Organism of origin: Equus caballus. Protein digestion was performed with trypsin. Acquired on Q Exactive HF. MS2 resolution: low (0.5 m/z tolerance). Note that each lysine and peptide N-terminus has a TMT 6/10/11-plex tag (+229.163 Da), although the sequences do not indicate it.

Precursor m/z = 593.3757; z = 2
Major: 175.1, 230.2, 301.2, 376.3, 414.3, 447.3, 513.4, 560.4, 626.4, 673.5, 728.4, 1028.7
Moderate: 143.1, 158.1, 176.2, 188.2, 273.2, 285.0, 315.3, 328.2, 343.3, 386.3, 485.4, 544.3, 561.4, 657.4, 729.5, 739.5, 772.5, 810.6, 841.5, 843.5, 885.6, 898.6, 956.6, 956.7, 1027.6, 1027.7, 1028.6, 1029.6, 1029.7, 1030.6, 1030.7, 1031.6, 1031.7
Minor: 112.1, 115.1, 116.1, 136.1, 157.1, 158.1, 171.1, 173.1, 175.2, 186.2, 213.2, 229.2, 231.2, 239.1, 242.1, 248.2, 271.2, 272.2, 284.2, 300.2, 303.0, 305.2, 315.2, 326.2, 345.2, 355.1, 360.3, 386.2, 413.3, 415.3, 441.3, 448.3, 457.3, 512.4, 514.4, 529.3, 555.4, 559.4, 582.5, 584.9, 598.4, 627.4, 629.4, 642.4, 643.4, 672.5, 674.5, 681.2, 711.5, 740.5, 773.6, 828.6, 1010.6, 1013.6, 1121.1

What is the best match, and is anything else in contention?
* LNSLAIGLR (confidence 90%)
* ALDLPAK (confidence 5%)
The evidence is split between these peptides.

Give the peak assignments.
* 175.1 = y1
* 345.2 = y3
* 529.3 = y5
* 642.4 = y6
* 843.5 = y8
* 343.3 = b1
* 457.3 = b2
* 544.3 = b3
* 657.4 = b4
* 728.4 = b5
* 841.5 = b6
* 898.6 = b7
* 157.1 = y1-H2O
* 158.1 = y1-NH3
* 271.2 = y2-NH3
* 328.2 = y3-NH3
* 441.3 = y4-NH3
* 512.4 = y5-NH3
* 315.3 = a1

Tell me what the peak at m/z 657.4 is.
That peak, m/z 657.4, is b4: the first 4 residues (LNSL), charge 1+.

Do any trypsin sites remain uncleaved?
It has none.